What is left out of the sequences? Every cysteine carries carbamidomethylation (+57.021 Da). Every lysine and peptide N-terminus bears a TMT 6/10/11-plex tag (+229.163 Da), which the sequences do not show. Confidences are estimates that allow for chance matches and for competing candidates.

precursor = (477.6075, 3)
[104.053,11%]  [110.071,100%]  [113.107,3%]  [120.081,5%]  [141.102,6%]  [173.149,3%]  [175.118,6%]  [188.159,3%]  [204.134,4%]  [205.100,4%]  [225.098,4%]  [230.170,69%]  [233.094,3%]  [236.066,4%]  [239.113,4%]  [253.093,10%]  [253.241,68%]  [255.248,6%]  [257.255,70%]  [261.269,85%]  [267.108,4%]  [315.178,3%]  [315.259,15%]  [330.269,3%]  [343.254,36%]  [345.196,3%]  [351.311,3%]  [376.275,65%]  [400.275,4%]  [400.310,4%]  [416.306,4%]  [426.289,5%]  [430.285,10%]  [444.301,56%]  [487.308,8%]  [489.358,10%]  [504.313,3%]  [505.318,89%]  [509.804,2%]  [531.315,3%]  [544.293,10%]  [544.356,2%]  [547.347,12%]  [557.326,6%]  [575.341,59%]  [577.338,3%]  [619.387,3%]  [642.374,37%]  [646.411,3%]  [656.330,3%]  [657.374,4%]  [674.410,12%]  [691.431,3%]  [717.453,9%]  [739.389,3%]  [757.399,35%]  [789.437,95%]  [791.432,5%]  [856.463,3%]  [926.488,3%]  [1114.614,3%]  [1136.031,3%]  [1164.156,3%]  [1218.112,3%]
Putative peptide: ITMVDHEK, 99%
Mods: only the fixed ones
Calculated mass: 1429.8005 Da
Precursor error: +0.1 ppm
Share of listed intensity explained: 67%
Protein: Ribosome-binding protein 1 (MGAL_10B058790, A0A8B6CZE9)
Residues: 309-316
Taxon: Mytilus galloprovincialis
Assignments:
104.053	M immonium
110.071	H immonium
205.100	internal TM-CO
225.098	internal DH-CO
230.170	cleaved tag
233.094	internal TM
239.113	internal HE-CO
253.093	internal DH
267.108	internal HE
315.259	a1
343.254	b1
376.275	y1
416.306	a2
426.289	b2-H2O
444.301	b2
487.308	y2-H2O
505.318	y2
547.347	a3
557.326	b3-H2O
575.341	b3
642.374	y3
646.411	a4
674.410	b4
739.389	y4-H2O
757.399	y4
789.437	b5
856.463	y5
926.488	b6

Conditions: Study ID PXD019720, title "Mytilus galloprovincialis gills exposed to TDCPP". Sample source (organism): Mytilus galloprovincialis. The sample: run type: fraction series; material: gills; mixed conditions: control, solvent control (acetone) and TDCPP 10 µg/L at 7 and 28 days; extract: high pH reversed-phase peptide fraction; fraction: fraction 4. The digesting enzyme was trypsin. The peptides were measured on LTQ Orbitrap Elite.